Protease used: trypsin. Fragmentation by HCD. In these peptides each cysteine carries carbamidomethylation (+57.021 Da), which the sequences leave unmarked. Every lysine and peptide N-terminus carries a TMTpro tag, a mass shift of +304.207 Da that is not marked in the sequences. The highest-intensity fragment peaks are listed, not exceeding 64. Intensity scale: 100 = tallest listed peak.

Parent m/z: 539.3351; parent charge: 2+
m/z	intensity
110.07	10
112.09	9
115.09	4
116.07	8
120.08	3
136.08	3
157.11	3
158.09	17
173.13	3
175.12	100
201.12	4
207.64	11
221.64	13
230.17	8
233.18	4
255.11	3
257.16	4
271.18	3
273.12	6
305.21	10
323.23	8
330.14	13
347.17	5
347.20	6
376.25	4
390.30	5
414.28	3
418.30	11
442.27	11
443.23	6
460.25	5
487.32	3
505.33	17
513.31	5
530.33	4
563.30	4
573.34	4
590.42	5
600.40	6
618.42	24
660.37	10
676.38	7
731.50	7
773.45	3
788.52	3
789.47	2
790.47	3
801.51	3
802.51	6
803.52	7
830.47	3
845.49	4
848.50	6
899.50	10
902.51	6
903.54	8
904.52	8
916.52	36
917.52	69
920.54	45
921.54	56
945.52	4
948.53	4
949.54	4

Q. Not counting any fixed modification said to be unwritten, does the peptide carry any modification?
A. No, none.

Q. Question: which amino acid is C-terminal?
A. Arginine (R).

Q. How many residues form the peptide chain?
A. A total of 7 residues.

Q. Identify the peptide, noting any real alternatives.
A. LSLIGDR
Assignment confidence: 99%

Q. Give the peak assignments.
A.
imm R-NH3	112.09
y1-H2O	157.11
y1-NH3	158.09
y1	175.12
y2-NH3	273.12
intact tag	305.21
y3-NH3	330.14
y3	347.17
a1	390.30
b1	418.30
y4-NH3	443.23
y4	460.25
b2-H2O	487.32
b2	505.33
p-H2O++	530.33
y5	573.34
a3	590.42
b3-H2O	600.40
b3	618.42
y6	660.37
b4	731.50
b5	788.52
b6	903.54

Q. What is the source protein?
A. Protein furry homolog-like (FRYL, O94915, Homo sapiens), residues 1944 to 1950.

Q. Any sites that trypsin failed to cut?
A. None were missed.